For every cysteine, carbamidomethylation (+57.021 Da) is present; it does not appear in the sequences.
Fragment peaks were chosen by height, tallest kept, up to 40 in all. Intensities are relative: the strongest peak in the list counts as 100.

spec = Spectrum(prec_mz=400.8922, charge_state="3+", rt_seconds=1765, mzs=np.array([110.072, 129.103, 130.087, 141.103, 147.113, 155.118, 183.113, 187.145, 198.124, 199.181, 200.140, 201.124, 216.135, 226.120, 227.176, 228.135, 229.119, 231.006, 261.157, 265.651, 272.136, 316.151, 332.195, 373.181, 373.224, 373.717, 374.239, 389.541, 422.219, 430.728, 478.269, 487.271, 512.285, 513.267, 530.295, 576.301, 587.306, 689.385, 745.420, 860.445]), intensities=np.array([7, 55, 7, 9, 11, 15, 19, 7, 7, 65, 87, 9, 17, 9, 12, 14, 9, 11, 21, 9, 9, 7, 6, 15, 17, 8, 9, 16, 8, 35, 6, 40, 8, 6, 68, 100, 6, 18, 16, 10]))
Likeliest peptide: NILDSKPTANK, 0.90
Precursor mass error: +3.1 ppm; Backbone bonds with an ion: 7 of 10
Assigned peaks: {"y(1)": 147.113, "y(2)": 261.157, "y(3)": 332.195, "y(5)": 530.295, "y(5)²⁺": 265.651, "y(7)": 745.420, "y(8)": 860.445, "y(8)²⁺": 430.728, "y(9)²⁺": 487.271, "b(2)": 228.135, "y(1)-H2O": 129.103, "y(1)-NH3": 130.087, "y(5)-H2O": 512.285, "y(5)-NH3": 513.267, "y(8)-NH3²⁺": 422.219, "y(9)-H2O²⁺": 478.269, "a(2)": 200.140, "int. SK-H2O": 198.124, "int. IL-CO": 199.181, "int. LD-CO": 201.124, "int. SK": 216.135, "int. IL": 227.176, "int. LD": 229.119, "int. LDS": 316.151}

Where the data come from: The biological material was derived from Homo sapiens. Protein digestion was performed with trypsin. Ions fragmented via HCD.